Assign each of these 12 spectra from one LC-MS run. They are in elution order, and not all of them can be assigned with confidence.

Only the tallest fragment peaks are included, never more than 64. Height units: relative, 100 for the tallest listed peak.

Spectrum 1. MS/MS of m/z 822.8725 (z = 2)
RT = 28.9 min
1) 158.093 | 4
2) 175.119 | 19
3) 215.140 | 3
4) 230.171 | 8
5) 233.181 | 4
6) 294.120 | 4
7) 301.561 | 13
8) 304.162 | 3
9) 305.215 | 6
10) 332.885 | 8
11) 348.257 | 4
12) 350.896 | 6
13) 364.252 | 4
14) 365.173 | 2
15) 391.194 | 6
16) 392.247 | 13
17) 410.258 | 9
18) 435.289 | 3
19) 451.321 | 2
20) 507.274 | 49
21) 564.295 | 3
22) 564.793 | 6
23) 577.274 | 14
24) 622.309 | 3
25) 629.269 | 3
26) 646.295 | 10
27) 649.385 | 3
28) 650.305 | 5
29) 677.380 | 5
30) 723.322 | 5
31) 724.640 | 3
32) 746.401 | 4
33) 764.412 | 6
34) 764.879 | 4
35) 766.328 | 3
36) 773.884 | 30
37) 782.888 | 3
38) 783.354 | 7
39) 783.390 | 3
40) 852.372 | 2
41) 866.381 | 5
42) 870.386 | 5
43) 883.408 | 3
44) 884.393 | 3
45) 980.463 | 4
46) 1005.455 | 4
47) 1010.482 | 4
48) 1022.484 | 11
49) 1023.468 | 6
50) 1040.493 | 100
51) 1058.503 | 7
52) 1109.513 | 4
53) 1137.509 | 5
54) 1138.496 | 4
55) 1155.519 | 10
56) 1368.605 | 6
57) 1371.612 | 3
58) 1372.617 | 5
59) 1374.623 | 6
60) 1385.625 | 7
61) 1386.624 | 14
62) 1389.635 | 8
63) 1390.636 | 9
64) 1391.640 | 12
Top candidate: (+304.21)-SN(+0.98)GLS(+79.97)HSWSER [high]
Assignments: y9-H3PO4 at 1040.493; b2 at 507.274; parent-H3PO4 2+ at 773.884; y1 at 175.119; y4 at 577.274; b1 at 392.247; y5-H2O at 646.295; y10-H3PO4 at 1155.519; y6-H2O at 783.354; y3 at 391.194; whole tag at 305.215; b4 at 677.380; y7-H3PO4 at 870.386; y1-NH3 at 158.093; b5-H3PO4 at 746.401; a1 at 364.252; b3 at 564.295; y2 at 304.162; a4 at 649.385; b9-H3PO4 2+ at 622.309

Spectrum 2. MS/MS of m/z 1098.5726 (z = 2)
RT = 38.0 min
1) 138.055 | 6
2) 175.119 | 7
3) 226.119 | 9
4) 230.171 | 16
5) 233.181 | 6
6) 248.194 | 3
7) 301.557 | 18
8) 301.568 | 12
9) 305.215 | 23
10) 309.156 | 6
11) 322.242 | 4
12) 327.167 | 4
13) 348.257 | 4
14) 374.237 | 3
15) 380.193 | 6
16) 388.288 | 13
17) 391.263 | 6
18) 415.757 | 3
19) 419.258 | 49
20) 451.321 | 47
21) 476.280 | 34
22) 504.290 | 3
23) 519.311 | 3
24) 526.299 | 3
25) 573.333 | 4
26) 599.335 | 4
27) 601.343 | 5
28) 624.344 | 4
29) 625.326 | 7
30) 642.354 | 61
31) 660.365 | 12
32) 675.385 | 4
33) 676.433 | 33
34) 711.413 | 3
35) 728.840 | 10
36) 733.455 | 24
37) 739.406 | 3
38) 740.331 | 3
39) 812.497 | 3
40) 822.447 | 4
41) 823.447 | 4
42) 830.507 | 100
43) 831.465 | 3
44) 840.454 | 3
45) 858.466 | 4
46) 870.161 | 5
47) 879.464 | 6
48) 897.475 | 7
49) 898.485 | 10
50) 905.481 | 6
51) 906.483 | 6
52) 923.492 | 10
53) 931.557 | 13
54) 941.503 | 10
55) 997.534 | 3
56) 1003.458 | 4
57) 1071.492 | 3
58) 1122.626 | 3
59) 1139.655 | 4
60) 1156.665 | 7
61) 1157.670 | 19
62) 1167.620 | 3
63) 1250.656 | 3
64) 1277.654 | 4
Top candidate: (+304.21)-NGPSPTT(+79.97)PQTPGPQK(+304.21) with an M+1 precursor [high]
Assignments: y5 at 830.507; b4-H2O at 642.354; b1 at 419.258; y1 at 451.321; b2 at 476.280; y3 at 676.433; y4 at 733.455; whole tag at 305.215; y8 13C at 1157.670; y6 at 931.557; b4 at 660.365; b7-H3PO4 at 941.503; internal-PQ at 226.119; y8 at 1156.665; a1 at 391.263; internal-PQT-H2O at 309.156; internal-PGPQ at 380.193; b3 at 573.333; internal-PQT at 327.167; b6 at 858.466; b6-H2O at 840.454; b5-H2O at 739.406

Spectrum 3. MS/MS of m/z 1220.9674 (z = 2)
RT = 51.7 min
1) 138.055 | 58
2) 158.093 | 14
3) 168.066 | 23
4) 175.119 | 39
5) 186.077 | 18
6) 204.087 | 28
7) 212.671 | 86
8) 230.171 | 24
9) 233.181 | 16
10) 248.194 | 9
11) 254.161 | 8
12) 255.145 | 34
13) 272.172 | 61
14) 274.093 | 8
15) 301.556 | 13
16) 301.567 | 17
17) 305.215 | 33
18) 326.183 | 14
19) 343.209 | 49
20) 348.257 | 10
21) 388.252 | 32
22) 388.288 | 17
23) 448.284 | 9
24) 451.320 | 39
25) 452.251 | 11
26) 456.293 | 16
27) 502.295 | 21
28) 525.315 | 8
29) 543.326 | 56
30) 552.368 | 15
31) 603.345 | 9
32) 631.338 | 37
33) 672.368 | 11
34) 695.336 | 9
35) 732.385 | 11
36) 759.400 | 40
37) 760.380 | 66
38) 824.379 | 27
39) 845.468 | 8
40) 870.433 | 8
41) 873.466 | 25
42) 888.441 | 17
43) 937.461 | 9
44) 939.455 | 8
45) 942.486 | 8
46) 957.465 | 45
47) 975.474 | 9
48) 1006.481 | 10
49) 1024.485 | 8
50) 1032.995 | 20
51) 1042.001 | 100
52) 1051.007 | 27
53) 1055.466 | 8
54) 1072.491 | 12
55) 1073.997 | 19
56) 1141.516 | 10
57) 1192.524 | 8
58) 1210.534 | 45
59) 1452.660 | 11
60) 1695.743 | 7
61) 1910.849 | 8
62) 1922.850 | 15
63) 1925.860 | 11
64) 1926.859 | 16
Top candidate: (+304.21)-M(+15.99)NEEIS(+79.97)S(+79.97)DS(+79.97)ESESLAPR [very high]
Assignments: b4-CH4SO at 760.380; y2 at 272.172; y5 at 543.326; y3 at 343.209; y9-H3PO4 at 957.465; y7 at 759.400; y1 at 175.119; b3-CH4SO at 631.338; y2-NH3 at 255.145; whole tag at 305.215; b4 at 824.379; b5-CH4SO at 873.466; b2-CH4SO at 502.295; y8 at 888.441; y4 at 456.293; y3-NH3 at 326.183; y1-NH3 at 158.093; y10-H3PO4 at 1072.491; y6 at 672.368; b1 at 452.251; b6-H3PO4 at 1006.481; b3 at 695.336; b5 at 937.461; y5-H2O at 525.315; y8-H2O at 870.433; y2-H2O at 254.161

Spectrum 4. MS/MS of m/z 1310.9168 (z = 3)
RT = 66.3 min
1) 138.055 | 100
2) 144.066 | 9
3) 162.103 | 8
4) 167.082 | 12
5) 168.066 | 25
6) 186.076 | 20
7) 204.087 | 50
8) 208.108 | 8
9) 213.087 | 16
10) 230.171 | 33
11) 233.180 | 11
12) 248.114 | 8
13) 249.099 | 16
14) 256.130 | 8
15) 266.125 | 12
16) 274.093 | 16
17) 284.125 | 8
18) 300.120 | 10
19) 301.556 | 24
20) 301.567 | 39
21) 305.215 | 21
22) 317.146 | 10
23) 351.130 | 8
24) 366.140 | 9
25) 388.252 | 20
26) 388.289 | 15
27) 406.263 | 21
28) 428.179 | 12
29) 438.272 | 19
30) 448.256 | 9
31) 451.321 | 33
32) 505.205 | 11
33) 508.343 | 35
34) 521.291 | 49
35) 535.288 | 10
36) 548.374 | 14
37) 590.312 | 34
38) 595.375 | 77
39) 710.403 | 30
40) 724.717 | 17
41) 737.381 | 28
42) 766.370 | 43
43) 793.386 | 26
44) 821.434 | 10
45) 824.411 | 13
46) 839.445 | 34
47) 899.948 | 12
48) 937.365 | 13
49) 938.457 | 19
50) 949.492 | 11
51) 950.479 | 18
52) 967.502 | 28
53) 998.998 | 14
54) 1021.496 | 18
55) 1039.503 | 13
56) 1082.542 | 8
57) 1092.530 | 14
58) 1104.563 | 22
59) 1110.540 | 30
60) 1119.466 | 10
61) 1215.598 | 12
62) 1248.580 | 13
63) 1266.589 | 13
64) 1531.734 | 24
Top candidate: (+304.21)-TDS(+79.97)FSNTASS(+79.97)PDATSPTGPLPSDQHQEDSGK(+304.21) with an M+1 precursor [very low]; or (+304.21)-TDS(+79.97)FSNTASSPDATS(+79.97)PTGPLPSDQHQEDSGK(+304.21) with an M+1 precursor [very low]; or (+304.21)-TDSFS(+79.97)NTASS(+79.97)PDATSPTGPLPSDQHQEDSGK(+304.21) with an M+1 precursor [very low]; or (+304.21)-TDSFS(+79.97)NTASSPDATS(+79.97)PTGPLPSDQHQEDSGK(+304.21) with an M+1 precursor [very low]
Localization is not certain.
Assignments for the first candidate: y3 at 595.375; b2 at 521.291; y11 2+ at 766.370; y2 at 508.343; b3-H3PO4 at 590.312; y5 at 839.445; y1 at 451.321; b8-H3PO4 at 1110.540; y4 at 710.403; y6 at 967.502; b4-H3PO4 at 737.381; y11 at 1531.734; y7 at 1104.563; b1 at 406.263; whole tag at 305.215; b6-H3PO4 at 938.457; y15 2+ at 950.479; internal-PD at 213.087; y16 2+ at 998.998; b7-H3PO4 at 1039.503; b5-H3PO4 at 824.411; internal-QH at 266.125; y14 2+ at 899.948; y8-NH3 at 1215.598; internal-PSDQ at 428.179; y6-H2O at 949.492; internal-PSD at 300.120; y5-H2O at 821.434; b7-H2O at 1119.466; internal-PTG at 256.130; internal-PDA at 284.125

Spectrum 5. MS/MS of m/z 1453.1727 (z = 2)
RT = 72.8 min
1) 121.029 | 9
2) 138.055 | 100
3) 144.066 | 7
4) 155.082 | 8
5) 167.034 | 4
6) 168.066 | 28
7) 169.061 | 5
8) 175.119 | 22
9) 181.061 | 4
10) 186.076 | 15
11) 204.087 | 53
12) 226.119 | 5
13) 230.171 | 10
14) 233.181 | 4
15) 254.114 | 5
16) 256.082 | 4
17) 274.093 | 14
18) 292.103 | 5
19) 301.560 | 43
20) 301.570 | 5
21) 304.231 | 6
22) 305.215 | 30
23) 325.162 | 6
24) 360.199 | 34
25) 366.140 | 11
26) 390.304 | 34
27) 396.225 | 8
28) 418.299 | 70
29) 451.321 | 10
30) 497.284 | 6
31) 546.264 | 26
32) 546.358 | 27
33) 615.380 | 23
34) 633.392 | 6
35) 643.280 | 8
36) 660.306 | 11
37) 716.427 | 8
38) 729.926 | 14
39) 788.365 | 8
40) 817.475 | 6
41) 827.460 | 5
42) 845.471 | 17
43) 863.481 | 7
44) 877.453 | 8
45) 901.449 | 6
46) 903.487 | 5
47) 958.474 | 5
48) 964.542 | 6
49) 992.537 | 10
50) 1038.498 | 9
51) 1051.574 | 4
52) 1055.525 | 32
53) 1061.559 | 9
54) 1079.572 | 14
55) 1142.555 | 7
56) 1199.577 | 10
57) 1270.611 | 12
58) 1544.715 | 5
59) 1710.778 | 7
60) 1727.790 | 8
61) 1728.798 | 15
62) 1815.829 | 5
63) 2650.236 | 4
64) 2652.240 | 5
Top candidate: (+304.21)-LQSTEFS(+79.97)PSGSEAGSPGLQNGEGQR with an M+1 precursor [moderate]; or (+304.21)-LQST(+79.97)EFSPSGSEAGSPGLQNGEGQR with an M+1 precursor [very low]; or (+304.21)-LQS(+79.97)TEFSPSGSEAGSPGLQNGEGQR with an M+1 precursor [very low]
Localization is not certain.
Assignments for the first candidate: b1 at 418.299; y3 at 360.199; a1 at 390.304; y10 at 1055.525; whole tag at 305.215; b2 at 546.358; y5 at 546.264; b3-H2O at 615.380; y1 at 175.119; b5-H2O at 845.471; y18 13C at 1728.798; b7-H3PO4 at 1079.572; y13 at 1270.611; y6 at 660.306; b6-H2O at 992.537; y12 at 1199.577; y10-NH3 at 1038.498; b4-H2O at 716.427; internal-PGLQ at 396.225; y6-NH3 at 643.280; y18 at 1727.790; internal-PG at 155.082; y7 at 788.365; y11 at 1142.555; y18-NH3 at 1710.778; b5 at 863.481; y8 at 901.449; b3 at 633.392; y9 at 958.474

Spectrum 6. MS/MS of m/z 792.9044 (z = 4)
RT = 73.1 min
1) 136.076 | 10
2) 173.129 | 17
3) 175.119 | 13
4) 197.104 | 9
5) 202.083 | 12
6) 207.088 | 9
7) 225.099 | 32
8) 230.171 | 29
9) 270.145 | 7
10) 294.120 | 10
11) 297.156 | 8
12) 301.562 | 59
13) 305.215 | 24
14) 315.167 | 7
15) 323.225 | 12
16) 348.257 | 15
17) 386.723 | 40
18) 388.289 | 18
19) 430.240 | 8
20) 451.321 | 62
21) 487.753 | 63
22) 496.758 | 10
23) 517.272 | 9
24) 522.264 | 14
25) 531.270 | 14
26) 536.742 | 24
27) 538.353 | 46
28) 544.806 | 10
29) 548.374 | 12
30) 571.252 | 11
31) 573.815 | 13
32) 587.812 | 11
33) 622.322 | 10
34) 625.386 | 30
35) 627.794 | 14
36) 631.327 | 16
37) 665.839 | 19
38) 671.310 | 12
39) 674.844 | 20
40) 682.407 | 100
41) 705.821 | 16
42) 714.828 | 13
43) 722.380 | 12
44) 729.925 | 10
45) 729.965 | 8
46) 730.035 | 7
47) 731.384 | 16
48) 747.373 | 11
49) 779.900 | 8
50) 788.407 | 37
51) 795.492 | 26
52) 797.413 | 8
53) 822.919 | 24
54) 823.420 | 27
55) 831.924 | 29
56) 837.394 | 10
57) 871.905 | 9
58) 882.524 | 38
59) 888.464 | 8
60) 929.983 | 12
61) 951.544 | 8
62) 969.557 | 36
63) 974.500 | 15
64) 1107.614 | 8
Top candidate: (+304.21)-RQNS(+79.97)SDSISSLNSITSHSSIGSSK(+304.21) with an M+1 precursor [high]; or (+304.21)-RQNSS(+79.97)DSISSLNSITSHSSIGSSK(+304.21) with an M+1 precursor [very low]
Localization is not certain.
Assignments for the first candidate: y4 at 682.407; b6-H3PO4 2+ at 487.753; y1 at 451.321; y2 at 538.353; b4-H3PO4 2+ at 386.723; y6 at 882.524; y7 at 969.557; internal-SH at 225.099; y3 at 625.386; b13-H3PO4 2+ at 831.924; y5 at 795.492; b6 2+ at 536.742; whole tag at 305.215; b10-H3PO4 2+ at 674.844; b11-H3PO4 2+ at 731.384; b9-H3PO4 2+ at 631.327; b6-H3PO4 at 974.500; b7-H3PO4 2+ at 531.270; b8-H2O 2+ at 627.794; b10-H2O 2+ at 714.828; internal-NS at 202.083; b9-H2O 2+ at 671.310; b8-H3PO4 2+ at 587.812; b7-H2O 2+ at 571.252; y8-H2O 2+ at 544.806; b12 2+ at 837.394; internal-SH-CO at 197.104; b13-H2O 2+ at 871.905; internal-SH-H2O at 207.088; b5-H3PO4 2+ at 430.240; b14-H3PO4 2+ at 888.464; y7-H2O at 951.544; internal-SLN-H2O at 297.156; internal-SLN at 315.167

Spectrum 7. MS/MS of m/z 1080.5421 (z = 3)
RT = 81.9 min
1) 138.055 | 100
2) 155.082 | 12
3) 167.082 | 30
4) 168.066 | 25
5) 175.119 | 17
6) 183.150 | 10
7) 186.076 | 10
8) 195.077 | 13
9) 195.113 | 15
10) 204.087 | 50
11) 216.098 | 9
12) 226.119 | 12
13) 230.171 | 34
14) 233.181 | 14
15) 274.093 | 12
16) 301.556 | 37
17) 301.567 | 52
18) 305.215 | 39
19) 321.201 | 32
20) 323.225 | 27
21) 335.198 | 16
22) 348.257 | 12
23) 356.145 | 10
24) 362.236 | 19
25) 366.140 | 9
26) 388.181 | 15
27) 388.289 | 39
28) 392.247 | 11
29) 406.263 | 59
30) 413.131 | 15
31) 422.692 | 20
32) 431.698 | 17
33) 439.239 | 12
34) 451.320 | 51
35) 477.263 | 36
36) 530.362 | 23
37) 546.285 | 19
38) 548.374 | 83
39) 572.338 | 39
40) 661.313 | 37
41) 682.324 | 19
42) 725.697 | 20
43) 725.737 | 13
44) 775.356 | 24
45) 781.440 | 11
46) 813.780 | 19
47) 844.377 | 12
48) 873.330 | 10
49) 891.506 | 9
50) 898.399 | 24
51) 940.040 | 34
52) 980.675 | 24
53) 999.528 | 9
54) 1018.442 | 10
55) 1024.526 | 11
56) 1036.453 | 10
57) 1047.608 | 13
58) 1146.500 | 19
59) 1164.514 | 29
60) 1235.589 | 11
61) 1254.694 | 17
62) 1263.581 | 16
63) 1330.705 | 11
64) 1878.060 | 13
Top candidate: (+304.21)-GDS(+79.97)DNSSSQVPPMLQDTDK(+304.21)PK(+304.21) with an M+1 precursor [low]; or (+304.21)-GDS(+79.97)DNSSSQVPPMLQ(+0.98)DTDK(+304.21)PK(+304.21) [low]
Deamidation and a 13C precursor both add about 1 Da.
Assignments for the first candidate: y2 at 548.374; y1 at 451.320; whole tag at 305.215; b4-H3PO4 at 661.313; b2 at 477.263; b9-H3PO4 at 1164.514; y3 at 980.675; b5-H3PO4 at 775.356; y2-H2O at 530.362; b1 at 362.236; b3-H3PO4 at 546.285; internal-PPMLQD at 682.324; b10-H3PO4 at 1263.581; y11 at 1878.060; internal-PPML at 439.239; b8-H3PO4 at 1036.453; b5 at 873.330

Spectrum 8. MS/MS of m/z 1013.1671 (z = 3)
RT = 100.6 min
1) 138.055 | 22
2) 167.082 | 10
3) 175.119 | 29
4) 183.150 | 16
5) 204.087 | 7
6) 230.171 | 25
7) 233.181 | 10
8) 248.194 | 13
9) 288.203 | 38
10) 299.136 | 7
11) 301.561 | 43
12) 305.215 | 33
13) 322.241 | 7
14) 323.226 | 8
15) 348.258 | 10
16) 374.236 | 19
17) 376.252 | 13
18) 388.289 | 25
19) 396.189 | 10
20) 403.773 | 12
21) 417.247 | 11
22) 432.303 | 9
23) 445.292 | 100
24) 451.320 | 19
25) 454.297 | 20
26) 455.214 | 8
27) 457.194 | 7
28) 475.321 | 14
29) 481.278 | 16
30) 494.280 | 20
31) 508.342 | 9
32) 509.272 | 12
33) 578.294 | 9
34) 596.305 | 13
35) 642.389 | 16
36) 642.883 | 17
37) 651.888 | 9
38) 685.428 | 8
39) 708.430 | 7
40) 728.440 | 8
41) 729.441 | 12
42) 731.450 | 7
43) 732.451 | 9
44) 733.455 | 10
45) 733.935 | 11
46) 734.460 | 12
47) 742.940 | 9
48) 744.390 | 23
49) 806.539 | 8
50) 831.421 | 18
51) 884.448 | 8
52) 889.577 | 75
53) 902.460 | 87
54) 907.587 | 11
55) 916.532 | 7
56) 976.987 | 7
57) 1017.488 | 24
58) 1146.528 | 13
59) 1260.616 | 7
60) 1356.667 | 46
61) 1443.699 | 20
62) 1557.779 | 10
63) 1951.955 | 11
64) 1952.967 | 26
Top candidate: (+304.21)-S(+79.97)K(+304.21)TPPSNLS(+79.97)PIEDASPTEELR with an M+1 precursor [high]
Assignments: y8 at 902.460; y12 at 1356.667; y2 at 288.203; whole tag at 305.215; y1 at 175.119; y9 at 1017.488; y6 at 744.390; b3-H2O 2+ at 494.280; b3-H3PO4 2+ at 454.297; y7 at 831.421; y10 at 1146.528; internal-PPSNL at 509.272; b2-H3PO4 2+ at 403.773; y3 at 417.247; b3-H3PO4 at 907.587; internal-PPSN at 396.189; b7-H3PO4 2+ at 651.888; y8-H2O at 884.448; b2-H3PO4 at 806.539; internal-PIED at 455.214; internal-PSN at 299.136; b8-H3PO4 2+ at 708.430; internal-PTEE at 457.194

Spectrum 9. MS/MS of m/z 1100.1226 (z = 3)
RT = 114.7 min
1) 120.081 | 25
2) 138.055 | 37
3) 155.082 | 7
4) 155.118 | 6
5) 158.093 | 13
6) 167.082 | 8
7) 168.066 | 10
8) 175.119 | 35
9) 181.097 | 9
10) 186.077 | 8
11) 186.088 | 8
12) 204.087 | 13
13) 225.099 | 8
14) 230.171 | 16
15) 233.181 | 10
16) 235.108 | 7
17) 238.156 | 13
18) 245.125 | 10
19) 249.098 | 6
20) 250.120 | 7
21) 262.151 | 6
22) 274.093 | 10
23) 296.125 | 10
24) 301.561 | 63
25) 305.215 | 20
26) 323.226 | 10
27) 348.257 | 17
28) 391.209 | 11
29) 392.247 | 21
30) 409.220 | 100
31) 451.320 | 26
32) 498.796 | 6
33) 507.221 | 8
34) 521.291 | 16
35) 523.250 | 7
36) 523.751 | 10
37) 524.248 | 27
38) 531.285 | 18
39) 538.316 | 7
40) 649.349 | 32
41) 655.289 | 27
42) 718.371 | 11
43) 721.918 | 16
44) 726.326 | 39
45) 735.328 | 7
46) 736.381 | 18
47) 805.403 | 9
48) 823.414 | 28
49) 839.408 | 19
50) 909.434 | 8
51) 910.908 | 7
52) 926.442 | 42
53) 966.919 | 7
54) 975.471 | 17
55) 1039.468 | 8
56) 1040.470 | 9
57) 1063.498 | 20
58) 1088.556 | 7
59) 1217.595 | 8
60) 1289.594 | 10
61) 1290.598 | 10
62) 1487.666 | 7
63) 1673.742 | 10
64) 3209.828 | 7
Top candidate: (+304.21)-SEQSSM(+15.99)S(+79.97)IEFGQES(+79.97)PEHSLAMDFSR with an M+2 precursor [high]
Assignments: y3 at 409.220; y8 at 926.442; y6 at 726.326; y1 at 175.119; b3 at 649.349; b5 at 823.414; y4 at 524.248; y5 at 655.289; immonium F at 120.081; b1 at 392.247; y9 at 1063.498; whole tag at 305.215; y7 at 839.408; b4 at 736.381; b2 at 521.291; y1-NH3 at 158.093; b4-H2O at 718.371; y3-H2O at 391.209; y11 13C at 1290.598; y2-NH3 at 245.125; y11 at 1289.594; y9-H2O 2+ 13C at 523.751; b5-H2O at 805.403; b7-H3PO4 13C at 1040.470; b7-H3PO4 at 1039.468; y4-NH3 at 507.221; internal-HS at 225.099; internal-GQ at 186.088; y13-H3PO4 at 1487.666; y9-H2O 2+ at 523.250; internal-FS at 235.108; y2 at 262.151

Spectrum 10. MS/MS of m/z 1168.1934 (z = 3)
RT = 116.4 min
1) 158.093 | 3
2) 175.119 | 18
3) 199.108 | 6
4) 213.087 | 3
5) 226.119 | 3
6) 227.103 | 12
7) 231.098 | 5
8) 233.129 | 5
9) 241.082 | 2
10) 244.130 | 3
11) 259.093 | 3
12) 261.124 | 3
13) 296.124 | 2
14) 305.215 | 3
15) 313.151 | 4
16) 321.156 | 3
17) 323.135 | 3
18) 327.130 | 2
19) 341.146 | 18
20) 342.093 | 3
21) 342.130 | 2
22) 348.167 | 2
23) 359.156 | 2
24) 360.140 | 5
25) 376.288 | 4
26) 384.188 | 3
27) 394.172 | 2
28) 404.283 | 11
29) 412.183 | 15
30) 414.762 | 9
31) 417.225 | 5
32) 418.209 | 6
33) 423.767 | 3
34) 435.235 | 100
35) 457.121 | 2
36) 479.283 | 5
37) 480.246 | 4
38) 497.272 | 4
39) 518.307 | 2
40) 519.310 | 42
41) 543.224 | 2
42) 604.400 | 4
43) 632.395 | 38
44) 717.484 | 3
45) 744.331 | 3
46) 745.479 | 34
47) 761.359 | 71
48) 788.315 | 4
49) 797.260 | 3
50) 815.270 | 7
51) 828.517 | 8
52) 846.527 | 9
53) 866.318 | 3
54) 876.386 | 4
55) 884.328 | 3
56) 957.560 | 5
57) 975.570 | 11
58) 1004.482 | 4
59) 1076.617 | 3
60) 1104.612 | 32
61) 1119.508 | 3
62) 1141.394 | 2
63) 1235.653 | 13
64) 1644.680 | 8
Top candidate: (+304.21)-VDIITEEM(+15.99)PENALPS(+79.97)DEDDK(+304.21)DPNDP [high]
Assignments: b2 at 519.310; b3 at 632.395; b4 at 745.479; b7 at 1104.612; internal-PEN at 341.146; internal-PENA at 412.183; b1 at 404.283; b6 at 975.570; b5 at 846.527; b5-H2O at 828.517; b6-H2O at 957.560; y2 at 231.098; internal-TEE at 360.140; a1 at 376.288; a3 at 604.400; y2-H2O at 213.087; internal-PEN-H2O at 323.135; a4 at 717.484; a7 at 1076.617; whole tag at 305.215; internal-TEE-H2O at 342.130; y3-H2O at 327.130

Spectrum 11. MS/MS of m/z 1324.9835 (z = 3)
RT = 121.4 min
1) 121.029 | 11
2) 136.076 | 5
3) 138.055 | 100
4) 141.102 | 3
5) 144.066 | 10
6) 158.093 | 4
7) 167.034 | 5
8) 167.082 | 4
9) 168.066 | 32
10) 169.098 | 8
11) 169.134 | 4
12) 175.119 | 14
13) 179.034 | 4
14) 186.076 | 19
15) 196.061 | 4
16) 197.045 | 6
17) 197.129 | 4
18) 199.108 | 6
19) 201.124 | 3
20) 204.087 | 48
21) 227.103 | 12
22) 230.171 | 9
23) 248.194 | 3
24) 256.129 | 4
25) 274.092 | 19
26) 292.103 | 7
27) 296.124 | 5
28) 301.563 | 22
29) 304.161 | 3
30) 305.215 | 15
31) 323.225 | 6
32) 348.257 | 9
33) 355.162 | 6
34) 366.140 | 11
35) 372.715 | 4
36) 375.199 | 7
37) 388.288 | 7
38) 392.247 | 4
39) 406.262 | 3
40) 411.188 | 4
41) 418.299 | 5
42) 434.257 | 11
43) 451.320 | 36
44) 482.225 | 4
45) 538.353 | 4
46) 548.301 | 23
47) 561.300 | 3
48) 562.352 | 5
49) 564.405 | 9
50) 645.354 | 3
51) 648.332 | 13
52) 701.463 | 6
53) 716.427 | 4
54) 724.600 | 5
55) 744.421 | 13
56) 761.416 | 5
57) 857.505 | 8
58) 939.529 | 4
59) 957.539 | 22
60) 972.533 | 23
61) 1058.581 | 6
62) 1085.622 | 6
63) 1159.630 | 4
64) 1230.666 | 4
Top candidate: (+304.21)-ENPVLDIVS(+79.97)NPEQSAVEQGDSNSSFNEHLK(+304.21) with an M+1 precursor [very low]; or (+304.21)-ENPVLDIVSNPEQSAVEQGDS(+79.97)NSSFNEHLK(+304.21) with an M+1 precursor [very low]; or (+304.21)-ENPVLDIVSNPEQSAVEQGDSNSS(+79.97)FNEHLK(+304.21) with an M+1 precursor [very low]; or (+304.21)-ENPVLDIVSNPEQSAVEQGDSNS(+79.97)SFNEHLK(+304.21) with an M+1 precursor [very low]
Localization is not certain.
Assignments for the first candidate: y1 at 451.320; b6 at 972.533; b2 at 548.301; whole tag at 305.215; b4 at 744.421; b1 at 434.257; y2 at 564.405; b5 at 857.505; y3 at 701.463; b7 at 1085.622; internal-PEQ at 355.162; a4 at 716.427; b3 at 645.354; a1 at 406.262

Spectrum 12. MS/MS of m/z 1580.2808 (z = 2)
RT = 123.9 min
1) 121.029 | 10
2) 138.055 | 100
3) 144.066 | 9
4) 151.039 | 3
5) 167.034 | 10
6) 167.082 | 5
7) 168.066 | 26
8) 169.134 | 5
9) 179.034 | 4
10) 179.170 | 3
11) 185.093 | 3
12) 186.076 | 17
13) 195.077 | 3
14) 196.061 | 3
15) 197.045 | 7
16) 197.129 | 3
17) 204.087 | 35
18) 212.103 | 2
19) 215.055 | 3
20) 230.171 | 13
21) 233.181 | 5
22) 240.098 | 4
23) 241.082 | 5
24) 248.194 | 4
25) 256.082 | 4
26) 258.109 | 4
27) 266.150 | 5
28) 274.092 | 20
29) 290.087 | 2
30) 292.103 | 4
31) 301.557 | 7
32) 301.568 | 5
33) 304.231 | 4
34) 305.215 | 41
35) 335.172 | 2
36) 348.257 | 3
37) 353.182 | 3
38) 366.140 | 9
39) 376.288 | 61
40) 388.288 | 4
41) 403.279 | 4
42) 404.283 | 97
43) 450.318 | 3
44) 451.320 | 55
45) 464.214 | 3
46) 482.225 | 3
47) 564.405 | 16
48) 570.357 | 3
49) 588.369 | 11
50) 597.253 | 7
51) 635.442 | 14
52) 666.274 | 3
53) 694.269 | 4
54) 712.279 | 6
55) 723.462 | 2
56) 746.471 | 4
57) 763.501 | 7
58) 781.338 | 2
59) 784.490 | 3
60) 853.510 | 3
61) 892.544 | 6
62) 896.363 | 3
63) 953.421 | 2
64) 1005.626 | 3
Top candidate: (+304.21)-VPSPVS(+79.97)SEDDLQ(+0.98)EEEQLEQAIK(+304.21) [very low]; or (+304.21)-VPSPVS(+79.97)SEDDLQEEEQ(+0.98)LEQAIK(+304.21) [very low]; or (+304.21)-VPSPVS(+79.97)SEDDLQEEEQLEQAIK(+304.21) with an M+1 precursor [very low]; or (+304.21)-VPSPVSS(+79.97)EDDLQEEEQLEQAIK(+304.21) with an M+1 precursor [very low]
Assignments for the first candidate: b1 at 404.283; a1 at 376.288; y1 at 451.320; whole tag at 305.215; y2 at 564.405; y3 at 635.442; b3 at 588.369; y4 at 763.501; y5 at 892.544; y4-NH3 at 746.471; b5 at 784.490; b6-H3PO4 at 853.510; b3-H2O at 570.357; y6 at 1005.626

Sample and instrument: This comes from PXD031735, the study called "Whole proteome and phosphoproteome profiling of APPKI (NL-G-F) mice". The specimen is from Mus musculus. Sample conditions: material: brain. Protein cleavage by trypsin. Fragment spectra were generated by HCD and measured on Q Exactive HF.